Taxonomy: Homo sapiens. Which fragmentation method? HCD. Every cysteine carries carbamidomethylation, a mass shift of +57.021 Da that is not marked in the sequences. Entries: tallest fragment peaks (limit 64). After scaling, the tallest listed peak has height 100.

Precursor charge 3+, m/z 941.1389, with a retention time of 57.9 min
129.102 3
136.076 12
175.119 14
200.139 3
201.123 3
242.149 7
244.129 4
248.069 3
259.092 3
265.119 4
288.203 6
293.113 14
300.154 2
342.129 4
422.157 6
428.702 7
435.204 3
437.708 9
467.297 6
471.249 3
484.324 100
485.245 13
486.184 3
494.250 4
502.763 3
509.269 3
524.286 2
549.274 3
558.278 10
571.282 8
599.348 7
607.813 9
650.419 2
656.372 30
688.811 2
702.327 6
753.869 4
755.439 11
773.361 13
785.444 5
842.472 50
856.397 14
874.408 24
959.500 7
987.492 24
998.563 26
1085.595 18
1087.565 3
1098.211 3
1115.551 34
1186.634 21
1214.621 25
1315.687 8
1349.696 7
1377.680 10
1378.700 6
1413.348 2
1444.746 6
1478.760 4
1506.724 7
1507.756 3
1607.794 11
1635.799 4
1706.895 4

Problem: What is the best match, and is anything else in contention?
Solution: RLEGDMATIQVYEETSGVSVGDPVLR, firm, 99%

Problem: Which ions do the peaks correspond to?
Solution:
- 175.119: y1+
- 288.203: y2+
- 484.324: y4+
- 599.348: y5+
- 656.372: y6+
- 755.439: y7+
- 842.472: y8+
- 998.563: y10+
- 1085.595: y11+
- 1186.634: y12+
- 1315.687: y13+
- 1607.794: y15+
- 571.282: b5+
- 702.327: b6+
- 773.361: b7+
- 874.408: b8+
- 437.708: b8++
- 987.492: b9+
- 494.250: b9++
- 1115.551: b10+
- 558.278: b10++
- 1214.621: b11+
- 607.813: b11++
- 1377.680: b12+
- 1506.724: b13+
- 753.869: b13++
- 467.297: y4-NH3+
- 856.397: b8-H2O+
- 428.702: b8-H2O++
- 485.245: b9-H2O++
- 549.274: b10-H2O++
- 959.500: a9+
- 1349.696: a12+
- 242.149: internal-IQ
- 244.129: internal-SGV
- 259.092: internal-EE
- 265.119: internal-YE-CO
- 293.113: internal-YE
- 300.154: internal-LEG
- 422.157: internal-YEE
- 136.076: imm(Y)

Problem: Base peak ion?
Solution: That peak, m/z 484.324, is y4+: the last 4 residues (PVLR), charge 1+.

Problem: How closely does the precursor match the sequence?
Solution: Referenced to the computed m/z of 941.1394, the error is -0.5 ppm.

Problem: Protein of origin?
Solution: V-type proton ATPase catalytic subunit A (ATP6V1A, P38606), residues 56 to 81.

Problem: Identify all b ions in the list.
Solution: b5, b6, b7, b8, b9, b10, b11, b12 and b13.